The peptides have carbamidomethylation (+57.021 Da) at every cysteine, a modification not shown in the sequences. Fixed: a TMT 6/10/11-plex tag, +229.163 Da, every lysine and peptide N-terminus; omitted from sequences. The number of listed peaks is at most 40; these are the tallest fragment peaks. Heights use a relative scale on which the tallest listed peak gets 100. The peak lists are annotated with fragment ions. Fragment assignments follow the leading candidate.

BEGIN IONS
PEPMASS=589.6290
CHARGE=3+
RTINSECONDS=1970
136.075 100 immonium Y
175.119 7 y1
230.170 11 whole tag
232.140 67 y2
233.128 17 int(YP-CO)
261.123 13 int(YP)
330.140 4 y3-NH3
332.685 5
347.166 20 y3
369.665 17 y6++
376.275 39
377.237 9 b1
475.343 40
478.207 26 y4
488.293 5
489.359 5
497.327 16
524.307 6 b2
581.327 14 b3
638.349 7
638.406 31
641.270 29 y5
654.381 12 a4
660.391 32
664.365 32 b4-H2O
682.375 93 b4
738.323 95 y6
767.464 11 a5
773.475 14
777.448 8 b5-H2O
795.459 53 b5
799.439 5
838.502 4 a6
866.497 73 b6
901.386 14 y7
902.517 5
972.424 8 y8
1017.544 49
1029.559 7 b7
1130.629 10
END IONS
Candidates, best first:
1. FFGTIAYPYMN(+0.98)GR | 0.99
Mods: deamidation on N11 | Calculated mass: 1765.8701 Da | Intensity explained: 74% | Bonds covered: 12 of 12 | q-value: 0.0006 | Observed mass: 1765.865 Da | Stretches of unproven order: none

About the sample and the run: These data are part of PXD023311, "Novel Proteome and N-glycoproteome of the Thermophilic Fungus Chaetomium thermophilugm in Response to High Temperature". Derived from Thermochaetoides thermophila. Sample details: strain: CGMCC 3.17990; material: mycelium; medium: CCM medium; time: 3 days growth; temperature: 30, 50 and 55 °C mixed in one TMT set; fraction: 8. The peptides result from digestion with trypsin. Fragmentation was carried out by HCD, with Q Exactive Plus as the instrument.